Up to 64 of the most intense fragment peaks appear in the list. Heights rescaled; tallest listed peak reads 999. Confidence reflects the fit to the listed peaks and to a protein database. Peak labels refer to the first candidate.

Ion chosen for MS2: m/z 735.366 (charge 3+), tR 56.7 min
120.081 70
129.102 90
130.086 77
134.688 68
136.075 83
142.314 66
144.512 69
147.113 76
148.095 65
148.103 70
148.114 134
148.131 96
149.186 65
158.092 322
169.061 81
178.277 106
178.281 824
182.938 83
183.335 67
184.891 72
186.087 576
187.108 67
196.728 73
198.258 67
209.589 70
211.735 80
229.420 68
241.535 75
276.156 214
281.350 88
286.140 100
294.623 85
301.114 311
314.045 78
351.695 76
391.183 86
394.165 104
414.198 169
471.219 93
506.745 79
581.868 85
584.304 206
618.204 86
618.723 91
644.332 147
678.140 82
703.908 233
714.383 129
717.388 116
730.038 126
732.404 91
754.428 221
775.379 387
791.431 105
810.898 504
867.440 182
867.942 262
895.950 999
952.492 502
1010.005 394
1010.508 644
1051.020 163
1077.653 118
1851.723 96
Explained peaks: [(147.113, "y1+ +K"), (276.156, "y2+ +E"), (391.183, "y3+ +D"), (644.332, "y12++"), (775.379, "y14++ +FD"), (810.898, "y15++ +A"), (867.440, "y16++ +L"), (895.950, "y17++ +G"), (952.492, "y18++ +L"), (1010.005, "y19++ +D"), (186.087, "b2+ +NA"), (301.114, "b3+ +D"), (414.198, "b4+ +L"), (471.219, "b5+ +G"), (584.304, "b6+ +L"), (129.102, "y1-H2O+"), (130.086, "y1-NH3+"), (169.061, "b2-NH3+"), (158.092, "a2+"), (286.140, "int(DLG)"), (120.081, "imm(F)"), (867.942, "y16++ isotope"), (1010.508, "y19++ isotope")]
Best hit: NADLGLAFDGDGDRLIAVDEK (0.60); or NADIGLAFDGDGDRLIAVDEK (0.40)

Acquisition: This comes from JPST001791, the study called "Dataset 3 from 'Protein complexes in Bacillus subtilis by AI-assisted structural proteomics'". The sample derives from Bacillus subtilis subsp. subtilis str. 168. Sample details: strain: 168; material: cells, soluble proteome; treatment: in-cell crosslinking with DSSO; extract: crosslinked peptides enriched by cation exchange and size exclusion chromatography. Cleaved with trypsin. Mass spectrometer: Orbitrap Fusion Lumos.